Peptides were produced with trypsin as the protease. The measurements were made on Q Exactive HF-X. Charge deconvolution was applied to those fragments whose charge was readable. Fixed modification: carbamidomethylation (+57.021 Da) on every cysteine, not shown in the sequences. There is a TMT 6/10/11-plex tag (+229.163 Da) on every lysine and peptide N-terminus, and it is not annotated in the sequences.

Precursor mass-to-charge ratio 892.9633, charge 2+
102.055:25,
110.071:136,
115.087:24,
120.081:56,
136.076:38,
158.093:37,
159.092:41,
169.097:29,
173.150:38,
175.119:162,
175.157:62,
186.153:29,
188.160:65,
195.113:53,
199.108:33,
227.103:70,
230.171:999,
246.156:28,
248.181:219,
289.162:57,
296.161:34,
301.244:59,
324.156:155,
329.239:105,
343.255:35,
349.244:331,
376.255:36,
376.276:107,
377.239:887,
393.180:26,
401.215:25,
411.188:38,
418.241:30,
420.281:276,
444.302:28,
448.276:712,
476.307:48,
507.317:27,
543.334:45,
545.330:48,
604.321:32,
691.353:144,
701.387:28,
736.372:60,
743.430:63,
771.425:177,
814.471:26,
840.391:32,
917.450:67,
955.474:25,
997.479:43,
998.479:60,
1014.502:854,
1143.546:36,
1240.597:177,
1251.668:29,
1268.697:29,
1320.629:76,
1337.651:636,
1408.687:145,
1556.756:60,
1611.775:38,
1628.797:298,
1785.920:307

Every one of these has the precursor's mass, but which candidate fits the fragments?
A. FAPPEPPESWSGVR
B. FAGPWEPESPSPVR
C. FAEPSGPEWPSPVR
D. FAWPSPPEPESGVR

A
Totals of matched b and y ions: 14 for A, 7 for B, 5 for C and 6 for D.

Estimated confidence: 99%
Annotated peaks: 175.119 (y1) | 418.241 (y4) | 604.321 (y5) | 691.353 (y6) | 917.450 (y8) | 1014.502 (y9) | 1143.546 (y10) | 1240.597 (y11) | 1337.651 (y12) | 1408.687 (y13) | 377.239 (b1) | 448.276 (b2) | 545.330 (b3) | 771.425 (b5) | 158.093 (y1-NH3) | 401.215 (y4-NH3) | 997.479 (y9-NH3) | 1320.629 (y12-NH3) | 349.244 (a1) | 420.281 (a2) | 743.430 (a5) | 169.097 (int AP) | 195.113 (int PP) | 199.108 (int PE-CO) | 227.103 (int PE) | 324.156 (int PPE) | 411.188 (int PPES) | 102.055 (imm E) | 120.081 (imm F) | 159.092 (imm W) | 230.171 (intact tag)